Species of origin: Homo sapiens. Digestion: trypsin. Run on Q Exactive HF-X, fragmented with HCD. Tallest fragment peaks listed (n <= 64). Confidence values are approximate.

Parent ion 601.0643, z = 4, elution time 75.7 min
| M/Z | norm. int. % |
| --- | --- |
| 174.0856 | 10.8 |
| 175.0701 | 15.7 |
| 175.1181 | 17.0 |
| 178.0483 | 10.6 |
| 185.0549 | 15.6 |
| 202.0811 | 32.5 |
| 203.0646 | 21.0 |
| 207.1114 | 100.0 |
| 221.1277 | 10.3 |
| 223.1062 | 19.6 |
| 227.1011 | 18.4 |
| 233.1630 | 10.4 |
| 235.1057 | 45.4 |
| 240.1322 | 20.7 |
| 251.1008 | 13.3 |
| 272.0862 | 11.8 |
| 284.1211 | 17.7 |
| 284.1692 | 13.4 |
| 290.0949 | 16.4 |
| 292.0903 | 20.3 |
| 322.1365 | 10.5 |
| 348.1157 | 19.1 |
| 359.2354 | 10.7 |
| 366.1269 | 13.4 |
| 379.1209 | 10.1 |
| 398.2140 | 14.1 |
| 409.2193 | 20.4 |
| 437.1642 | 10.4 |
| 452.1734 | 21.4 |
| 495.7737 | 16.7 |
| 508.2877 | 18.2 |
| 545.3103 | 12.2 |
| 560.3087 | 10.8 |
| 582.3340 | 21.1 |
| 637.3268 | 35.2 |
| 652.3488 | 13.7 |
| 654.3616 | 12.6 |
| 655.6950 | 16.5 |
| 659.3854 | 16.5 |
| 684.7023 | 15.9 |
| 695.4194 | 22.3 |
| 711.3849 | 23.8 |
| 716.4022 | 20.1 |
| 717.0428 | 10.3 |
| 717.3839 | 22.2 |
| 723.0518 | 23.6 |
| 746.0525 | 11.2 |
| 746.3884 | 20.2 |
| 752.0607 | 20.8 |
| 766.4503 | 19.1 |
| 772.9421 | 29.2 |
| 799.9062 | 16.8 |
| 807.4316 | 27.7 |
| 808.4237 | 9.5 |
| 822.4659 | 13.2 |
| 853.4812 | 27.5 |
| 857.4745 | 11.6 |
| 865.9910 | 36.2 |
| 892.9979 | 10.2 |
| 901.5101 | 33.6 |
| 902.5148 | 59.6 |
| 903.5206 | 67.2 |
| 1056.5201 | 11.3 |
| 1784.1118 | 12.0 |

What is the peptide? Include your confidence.
1. FSDSYASVIKALEHSALAINHK, 0.90

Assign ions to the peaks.
y2 284.1692; y3 398.2140; y5 582.3340; y6 695.4194; y7 766.4503; y8 853.4812; y9++ 495.7737; y12++ 652.3488; y13++ 716.4022; y14++ 772.9421; y16++ 865.9910; y17++ 901.5101; y18+++ 655.6950; y19+++ 684.7023; y20+++ 723.0518; y21+++ 752.0607; b2 235.1057; b4 437.1642; y16-NH3++ 857.4745; y17-NH3++ 892.9979; a2 207.1114; a3 322.1365; internal SD-CO 175.0701; internal SD-H2O 185.0549; internal SD 203.0646; internal SY-CO 223.1062; internal SY 251.1008; internal SDS-H2O 272.0862; internal SDS 290.0949; internal DSY-H2O 348.1157; internal DSY 366.1269; internal HSAL 409.2193

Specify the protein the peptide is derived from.
CTP synthase 1 (CTPS1, P17812), residues 310 to 331.

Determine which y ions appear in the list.
y2, y3, y5, y6, y7, y8, y9, y12, y13, y14, y16, y17, y18, y19, y20 and y21.

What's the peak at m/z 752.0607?
m/z 752.0607 is identified as y21+++, representing the last 21 residues (SDSYASVIKALEHSALAINHK), charge 3+.

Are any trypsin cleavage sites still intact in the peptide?
1, located after K10.